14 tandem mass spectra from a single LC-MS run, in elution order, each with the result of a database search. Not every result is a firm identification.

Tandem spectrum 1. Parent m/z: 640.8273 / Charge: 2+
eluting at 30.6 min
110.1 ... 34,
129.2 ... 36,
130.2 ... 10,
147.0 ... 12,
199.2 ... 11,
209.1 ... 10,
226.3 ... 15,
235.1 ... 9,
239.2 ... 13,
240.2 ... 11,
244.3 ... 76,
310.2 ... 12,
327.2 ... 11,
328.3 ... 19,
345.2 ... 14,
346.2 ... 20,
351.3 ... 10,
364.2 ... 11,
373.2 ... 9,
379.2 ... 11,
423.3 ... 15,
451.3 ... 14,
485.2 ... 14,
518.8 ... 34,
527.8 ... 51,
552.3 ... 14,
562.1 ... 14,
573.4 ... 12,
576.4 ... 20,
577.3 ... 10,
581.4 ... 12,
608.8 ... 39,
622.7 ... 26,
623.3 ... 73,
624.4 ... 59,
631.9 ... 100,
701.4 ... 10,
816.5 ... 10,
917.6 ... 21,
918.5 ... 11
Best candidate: EPHTDKVETPK (prob. 99%)
What each peak is: {"Imm-H": 110.1, "y1-H2O": 129.2, "y1": 147.0, "a2": 199.2, "b2-H2O": 209.1, "y2-H2O": 226.3, "y2": 244.3, "y3-H2O": 327.2, "y3-NH3": 328.3, "y3": 345.2, "b3-H2O": 346.2, "y6++": 351.3, "b3": 364.2, "y9++": 527.8, "a5": 552.3, "y5": 573.4, "y10++": 576.4, "precursor-H2O++": 631.9, "y6": 701.4, "y7": 816.5, "y8": 917.6}

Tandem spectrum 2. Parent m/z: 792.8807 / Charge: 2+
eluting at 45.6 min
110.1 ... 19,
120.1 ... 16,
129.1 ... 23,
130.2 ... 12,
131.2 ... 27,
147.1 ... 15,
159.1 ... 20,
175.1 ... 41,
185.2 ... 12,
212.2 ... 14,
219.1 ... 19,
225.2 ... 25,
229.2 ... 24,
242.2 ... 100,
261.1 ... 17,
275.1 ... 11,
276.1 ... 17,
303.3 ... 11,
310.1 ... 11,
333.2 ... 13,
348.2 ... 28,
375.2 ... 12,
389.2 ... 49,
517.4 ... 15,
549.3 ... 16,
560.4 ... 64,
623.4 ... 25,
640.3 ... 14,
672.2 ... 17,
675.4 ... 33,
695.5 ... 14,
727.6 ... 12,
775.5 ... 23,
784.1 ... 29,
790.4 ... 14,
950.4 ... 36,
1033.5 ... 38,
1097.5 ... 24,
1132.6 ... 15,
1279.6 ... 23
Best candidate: IQFVM[Oxidation]C[Carbamidomethyl]DDGSIKR (prob. 99%)
What each peak is: {"Imm-F": 120.1, "y1": 175.1, "b2-NH3": 225.2, "b2": 242.2, "y2": 303.3, "b3": 389.2, "y9++": 549.3, "y5": 560.4, "y6": 675.4, "y12-H2O++": 727.6, "precursor-H2O++": 784.1, "y7": 790.4, "y8": 950.4, "y9": 1097.5}

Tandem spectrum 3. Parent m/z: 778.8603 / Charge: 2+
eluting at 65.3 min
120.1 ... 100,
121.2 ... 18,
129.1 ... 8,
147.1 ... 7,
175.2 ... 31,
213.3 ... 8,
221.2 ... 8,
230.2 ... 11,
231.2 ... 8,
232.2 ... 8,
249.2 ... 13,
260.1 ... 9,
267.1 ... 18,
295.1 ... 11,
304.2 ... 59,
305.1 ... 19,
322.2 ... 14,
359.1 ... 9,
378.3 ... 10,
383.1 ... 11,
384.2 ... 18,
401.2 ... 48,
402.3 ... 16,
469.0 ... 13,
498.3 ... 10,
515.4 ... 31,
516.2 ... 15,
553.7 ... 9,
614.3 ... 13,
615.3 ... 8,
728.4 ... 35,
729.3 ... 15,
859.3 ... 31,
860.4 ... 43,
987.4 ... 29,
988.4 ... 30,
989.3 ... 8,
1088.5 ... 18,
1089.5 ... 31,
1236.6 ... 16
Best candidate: SSFFTQMNVNPER (prob. 99%)
What each peak is: {"Imm-F": 120.1, "a2": 147.1, "y1": 175.2, "y2": 304.2, "b3": 322.2, "y3-H2O": 383.1, "y3-NH3": 384.2, "y3": 401.2, "y3 M+1": 402.3, "y4-NH3": 498.3, "y4": 515.4, "y5": 614.3, "y6": 728.4, "y6 M+1": 729.3, "y7": 859.3, "y8": 987.4, "y9": 1088.5, "b11-NH3": 1236.6}

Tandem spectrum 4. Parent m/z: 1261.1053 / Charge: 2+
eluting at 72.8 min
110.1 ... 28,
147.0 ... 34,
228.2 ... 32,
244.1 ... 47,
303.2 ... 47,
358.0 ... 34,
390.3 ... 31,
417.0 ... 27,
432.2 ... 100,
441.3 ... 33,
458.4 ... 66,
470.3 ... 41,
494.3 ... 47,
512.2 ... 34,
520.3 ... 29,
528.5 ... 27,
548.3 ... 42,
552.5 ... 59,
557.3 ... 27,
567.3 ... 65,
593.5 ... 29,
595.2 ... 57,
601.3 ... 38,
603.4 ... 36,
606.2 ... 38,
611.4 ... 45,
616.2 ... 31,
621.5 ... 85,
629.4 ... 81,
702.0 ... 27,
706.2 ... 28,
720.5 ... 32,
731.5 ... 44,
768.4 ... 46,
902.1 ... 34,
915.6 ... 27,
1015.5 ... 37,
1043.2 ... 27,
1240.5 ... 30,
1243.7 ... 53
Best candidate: ISQEHPGWEIVTTQFGYNDATK (prob. 90%)
What each peak is: {"Imm-H": 110.1, "y1": 147.0, "y4-NH3": 417.0, "b4-NH3": 441.3, "b4": 458.4, "y5": 548.3, "b5": 595.2, "y7": 768.4, "y8 or y16++": 915.6, "y9": 1043.2}

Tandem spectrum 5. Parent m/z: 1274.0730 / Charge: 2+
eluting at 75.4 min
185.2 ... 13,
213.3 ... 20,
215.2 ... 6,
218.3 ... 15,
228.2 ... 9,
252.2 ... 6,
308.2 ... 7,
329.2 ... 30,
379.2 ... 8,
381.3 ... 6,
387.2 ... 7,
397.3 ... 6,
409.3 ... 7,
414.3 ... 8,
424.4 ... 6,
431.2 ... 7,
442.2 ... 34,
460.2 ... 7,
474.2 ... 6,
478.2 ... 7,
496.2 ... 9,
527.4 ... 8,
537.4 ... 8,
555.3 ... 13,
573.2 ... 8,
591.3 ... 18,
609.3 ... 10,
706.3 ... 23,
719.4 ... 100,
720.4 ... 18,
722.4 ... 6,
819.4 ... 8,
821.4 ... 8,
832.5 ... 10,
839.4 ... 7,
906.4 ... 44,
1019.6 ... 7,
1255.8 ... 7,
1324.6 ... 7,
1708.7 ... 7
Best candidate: LVMSC[Carbamidomethyl]M[Oxidation]TPATDGTFISIDDEEAK (prob. 90%) or LVM[Oxidation]SC[Carbamidomethyl]MTPATDGTFISIDDEEAK (prob. 10%)
Positional isomers that this scan does not fully resolve.
What each peak is under the best match: {"a2": 185.2, "b2": 213.3, "y2": 218.3, "y3-H2O": 329.2, "b4-NH3": 414.3, "b4": 431.2, "b5-H2O or y5-H2O": 573.2, "y5 or b5": 591.3, "y6": 706.3, "y7": 819.4, "b7-H2O": 821.4, "b7": 839.4, "y8": 906.4, "y9": 1019.6, "y12": 1324.6, "y16": 1708.7}

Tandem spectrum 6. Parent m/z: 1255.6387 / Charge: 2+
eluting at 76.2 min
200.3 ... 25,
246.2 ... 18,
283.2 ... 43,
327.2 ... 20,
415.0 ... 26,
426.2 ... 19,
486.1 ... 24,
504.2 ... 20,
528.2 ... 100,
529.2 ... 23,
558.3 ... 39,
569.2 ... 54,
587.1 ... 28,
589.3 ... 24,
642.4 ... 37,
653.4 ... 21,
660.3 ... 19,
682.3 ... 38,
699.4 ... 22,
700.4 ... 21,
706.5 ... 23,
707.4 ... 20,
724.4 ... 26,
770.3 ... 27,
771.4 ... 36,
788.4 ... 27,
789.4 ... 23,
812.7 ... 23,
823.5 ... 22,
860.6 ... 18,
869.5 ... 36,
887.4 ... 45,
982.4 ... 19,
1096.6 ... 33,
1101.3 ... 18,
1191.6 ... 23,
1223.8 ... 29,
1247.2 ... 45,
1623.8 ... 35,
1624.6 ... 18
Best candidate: QVGM[Oxidation]ATLAVPIHSAEEAFNPNAVK (prob. 90%)
What each peak is: {"y2": 246.2, "b5-NH3": 486.1, "y5": 528.2, "y5 M+1": 529.2, "b6-NH3": 587.1, "y6": 642.4, "b7-H2O": 699.4, "b8-H2O": 770.3, "y7-H2O or b8-NH3": 771.4, "b8": 788.4, "y7": 789.4, "y15++": 812.7, "y8": 860.6, "b9-H2O": 869.5, "b9": 887.4, "y23++": 1191.6, "y15": 1623.8, "y15 M+1": 1624.6}

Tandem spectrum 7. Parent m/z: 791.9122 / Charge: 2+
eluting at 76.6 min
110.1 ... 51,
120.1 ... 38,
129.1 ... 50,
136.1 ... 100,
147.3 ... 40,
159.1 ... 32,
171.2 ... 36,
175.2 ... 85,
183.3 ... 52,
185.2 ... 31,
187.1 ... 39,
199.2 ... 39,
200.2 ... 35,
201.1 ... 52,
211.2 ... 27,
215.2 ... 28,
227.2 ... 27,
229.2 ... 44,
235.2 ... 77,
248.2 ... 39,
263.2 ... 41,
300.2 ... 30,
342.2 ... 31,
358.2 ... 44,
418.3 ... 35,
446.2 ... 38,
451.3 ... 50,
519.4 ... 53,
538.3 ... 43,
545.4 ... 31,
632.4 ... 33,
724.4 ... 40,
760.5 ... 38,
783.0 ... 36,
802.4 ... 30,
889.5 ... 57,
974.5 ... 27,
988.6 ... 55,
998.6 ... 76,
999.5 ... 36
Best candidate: VYNSMVEQLTGITK (prob. 99%)
What each peak is: {"y1-H2O": 129.1, "Imm-Y": 136.1, "y1": 147.3, "a2": 235.2, "y2": 248.2, "b2": 263.2, "y4": 418.3, "b4-H2O": 446.2, "y5": 519.4, "y6": 632.4, "y7": 760.5, "precursor-H2O++": 783.0, "y8": 889.5, "y9": 988.6}

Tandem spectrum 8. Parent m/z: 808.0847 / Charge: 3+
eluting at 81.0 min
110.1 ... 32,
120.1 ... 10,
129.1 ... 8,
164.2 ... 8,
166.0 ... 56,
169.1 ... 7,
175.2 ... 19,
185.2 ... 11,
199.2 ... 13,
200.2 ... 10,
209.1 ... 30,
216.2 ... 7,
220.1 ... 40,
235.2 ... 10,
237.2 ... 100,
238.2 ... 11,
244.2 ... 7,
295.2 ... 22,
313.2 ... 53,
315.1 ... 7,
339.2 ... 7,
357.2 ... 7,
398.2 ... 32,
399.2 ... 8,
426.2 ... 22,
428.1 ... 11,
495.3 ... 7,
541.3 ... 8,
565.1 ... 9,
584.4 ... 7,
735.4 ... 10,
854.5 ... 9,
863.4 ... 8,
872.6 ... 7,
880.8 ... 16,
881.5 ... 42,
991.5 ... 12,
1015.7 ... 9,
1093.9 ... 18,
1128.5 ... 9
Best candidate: VHPTNIPALGFFHQQGFQIDR (prob. 90%)
What each peak is: {"Imm-H": 110.1, "Imm-F": 120.1, "y1": 175.2, "a2": 209.1, "b2": 237.2, "y10+++": 426.2, "y6": 735.4, "y7": 863.4, "y15++": 880.8, "y8": 991.5, "y19++": 1093.9, "y9": 1128.5}

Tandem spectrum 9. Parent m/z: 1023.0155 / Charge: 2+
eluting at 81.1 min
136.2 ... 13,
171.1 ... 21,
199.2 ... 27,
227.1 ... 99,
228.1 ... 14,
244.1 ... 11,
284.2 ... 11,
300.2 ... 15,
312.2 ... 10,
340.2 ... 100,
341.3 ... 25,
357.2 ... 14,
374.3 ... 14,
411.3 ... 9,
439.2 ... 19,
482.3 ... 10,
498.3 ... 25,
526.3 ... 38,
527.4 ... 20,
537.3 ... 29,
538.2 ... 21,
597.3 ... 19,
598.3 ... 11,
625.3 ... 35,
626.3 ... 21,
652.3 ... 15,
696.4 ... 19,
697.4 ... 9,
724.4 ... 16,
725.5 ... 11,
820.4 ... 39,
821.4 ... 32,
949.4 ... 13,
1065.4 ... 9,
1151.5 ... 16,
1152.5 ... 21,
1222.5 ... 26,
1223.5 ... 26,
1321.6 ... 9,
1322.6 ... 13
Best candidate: VVPELWVASDEPADYNLK (prob. 99%)
What each peak is: {"Imm-Y": 136.2, "a2": 171.1, "b2": 199.2, "y3-NH3": 357.2, "y3": 374.3, "y4": 537.3, "y5": 652.3, "a6": 696.4, "b6": 724.4, "y7": 820.4, "y8": 949.4, "y10": 1151.5, "y11": 1222.5, "y12": 1321.6, "b12": 1322.6}

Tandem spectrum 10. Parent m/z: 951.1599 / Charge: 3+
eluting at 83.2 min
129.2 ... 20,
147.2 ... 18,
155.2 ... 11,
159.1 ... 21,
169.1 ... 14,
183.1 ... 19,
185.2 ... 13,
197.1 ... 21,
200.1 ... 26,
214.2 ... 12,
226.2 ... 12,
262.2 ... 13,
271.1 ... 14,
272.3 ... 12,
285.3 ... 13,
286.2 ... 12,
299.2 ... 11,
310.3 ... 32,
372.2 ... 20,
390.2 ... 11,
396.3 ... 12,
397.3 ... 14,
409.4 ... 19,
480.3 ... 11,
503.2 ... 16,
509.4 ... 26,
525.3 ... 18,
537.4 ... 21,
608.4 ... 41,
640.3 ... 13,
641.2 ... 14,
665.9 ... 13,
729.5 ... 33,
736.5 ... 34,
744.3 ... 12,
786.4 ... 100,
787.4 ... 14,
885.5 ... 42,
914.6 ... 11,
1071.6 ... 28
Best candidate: AQPVLVQPGQTGAMTSTLWVGPEIQDK (prob. 99%)
What each peak is: {"y1-H2O": 129.2, "y1": 147.2, "Imm-W": 159.1, "b2-NH3": 183.1, "b2": 200.1, "y2": 262.2, "y3-H2O": 372.2, "y3": 390.2, "b4": 396.3, "y4": 503.2, "b5": 509.4, "b6": 608.4, "y6": 729.5, "b7": 736.5, "y7": 786.4, "y7 M+1": 787.4, "y8": 885.5, "y9": 1071.6}

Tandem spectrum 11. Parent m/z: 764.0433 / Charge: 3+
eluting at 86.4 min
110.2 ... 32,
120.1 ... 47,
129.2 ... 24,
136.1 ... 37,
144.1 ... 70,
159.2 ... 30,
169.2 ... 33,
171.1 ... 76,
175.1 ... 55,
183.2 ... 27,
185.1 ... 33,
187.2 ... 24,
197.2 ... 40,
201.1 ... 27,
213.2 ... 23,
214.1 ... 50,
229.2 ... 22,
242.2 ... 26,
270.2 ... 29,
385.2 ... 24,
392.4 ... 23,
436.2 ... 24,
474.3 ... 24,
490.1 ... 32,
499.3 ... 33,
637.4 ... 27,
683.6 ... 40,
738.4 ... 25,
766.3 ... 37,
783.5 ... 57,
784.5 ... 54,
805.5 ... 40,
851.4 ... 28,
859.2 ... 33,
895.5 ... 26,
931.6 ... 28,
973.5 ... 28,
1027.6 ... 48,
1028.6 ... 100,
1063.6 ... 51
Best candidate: VNMGVAIEHEFPSIEGLEYR (prob. 90%)
What each peak is: {"Imm-H": 110.2, "Imm-F": 120.1, "Imm-Y": 136.1, "y1": 175.1, "b2": 214.1, "b4-NH3": 385.2, "y5": 637.4, "y6": 766.3, "y15++": 895.5, "y17++": 973.5, "y9": 1063.6}

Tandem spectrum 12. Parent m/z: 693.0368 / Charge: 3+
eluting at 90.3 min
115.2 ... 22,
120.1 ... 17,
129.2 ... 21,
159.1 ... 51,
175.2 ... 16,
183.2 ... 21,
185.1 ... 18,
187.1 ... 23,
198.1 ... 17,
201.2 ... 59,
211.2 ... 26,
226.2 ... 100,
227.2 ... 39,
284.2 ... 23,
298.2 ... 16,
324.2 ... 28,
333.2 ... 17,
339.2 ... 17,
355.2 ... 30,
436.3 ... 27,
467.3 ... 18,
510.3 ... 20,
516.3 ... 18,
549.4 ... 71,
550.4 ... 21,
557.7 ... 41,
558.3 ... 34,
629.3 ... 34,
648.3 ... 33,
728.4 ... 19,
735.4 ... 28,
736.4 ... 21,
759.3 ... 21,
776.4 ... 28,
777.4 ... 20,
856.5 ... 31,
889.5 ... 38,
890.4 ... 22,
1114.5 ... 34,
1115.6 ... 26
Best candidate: DLPQPLLWPQLQVSEGEK (prob. 90%)
What each peak is: {"b2++": 115.2, "y1-H2O": 129.2, "Imm-W": 159.1, "a2": 201.2, "b2-H2O": 211.2, "a3": 298.2, "y3": 333.2, "b4-H2O or y8-H2O++": 436.3, "y5": 549.4, "y5 M+1": 550.4, "y10++": 557.7, "y6": 648.3, "y7-NH3 or b7-H2O": 759.3, "y7": 776.4, "y8": 889.5, "y8 M+1": 890.4, "y10": 1114.5, "y10 M+1": 1115.6}

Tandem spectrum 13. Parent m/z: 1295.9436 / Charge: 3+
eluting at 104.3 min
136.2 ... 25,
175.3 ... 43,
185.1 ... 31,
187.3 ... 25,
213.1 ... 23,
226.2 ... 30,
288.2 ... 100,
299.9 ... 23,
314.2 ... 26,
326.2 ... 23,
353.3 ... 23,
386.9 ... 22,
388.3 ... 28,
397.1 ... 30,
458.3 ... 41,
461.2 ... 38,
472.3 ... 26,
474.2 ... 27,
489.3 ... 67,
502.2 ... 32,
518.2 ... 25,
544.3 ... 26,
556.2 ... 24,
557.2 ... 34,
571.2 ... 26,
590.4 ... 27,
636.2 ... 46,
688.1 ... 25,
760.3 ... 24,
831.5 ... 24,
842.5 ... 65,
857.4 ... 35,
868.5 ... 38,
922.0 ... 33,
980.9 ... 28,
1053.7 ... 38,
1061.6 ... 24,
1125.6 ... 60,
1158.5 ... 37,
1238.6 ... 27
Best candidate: GEPSEGMLC[Carbamidomethyl]SFSELGISDDHSGIIELPADAPLGTDIR (prob. 60%) or other (prob. 40%)
What each peak is: {"y1": 175.3, "y2": 288.2, "a5": 472.3, "y5-NH3": 544.3, "b6": 557.2, "y8": 842.5, "y11": 1125.6, "y12 or y24++": 1238.6}

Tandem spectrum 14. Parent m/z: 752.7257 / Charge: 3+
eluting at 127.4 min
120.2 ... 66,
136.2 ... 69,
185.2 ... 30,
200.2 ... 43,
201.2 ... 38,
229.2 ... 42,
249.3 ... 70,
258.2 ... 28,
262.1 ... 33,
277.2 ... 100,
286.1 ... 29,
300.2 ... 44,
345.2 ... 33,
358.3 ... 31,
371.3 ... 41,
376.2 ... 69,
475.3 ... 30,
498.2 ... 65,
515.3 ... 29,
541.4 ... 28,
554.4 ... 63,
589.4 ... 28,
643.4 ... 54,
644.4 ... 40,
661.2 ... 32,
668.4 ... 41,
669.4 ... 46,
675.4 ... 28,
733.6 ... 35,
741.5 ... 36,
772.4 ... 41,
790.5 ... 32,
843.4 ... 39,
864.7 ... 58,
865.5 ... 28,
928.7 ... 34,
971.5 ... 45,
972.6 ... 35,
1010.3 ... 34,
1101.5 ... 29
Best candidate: LDAALAAADVLVMLVDHDEFK (prob. 90%)
What each peak is: {"Imm-F": 120.2, "b2": 229.2, "b3": 300.2, "b4": 371.3, "y5": 675.4, "y6": 790.5}

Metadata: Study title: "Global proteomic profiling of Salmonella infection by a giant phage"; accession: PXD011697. Sample species: Salmonella phage SPN3US. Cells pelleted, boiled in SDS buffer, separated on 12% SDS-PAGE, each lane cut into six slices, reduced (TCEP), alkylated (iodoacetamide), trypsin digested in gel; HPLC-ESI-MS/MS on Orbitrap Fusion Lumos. Digestion enzyme: trypsin. Source instrument: Orbitrap Fusion Lumos. Expect fragment mass errors of up to 0.5 m/z.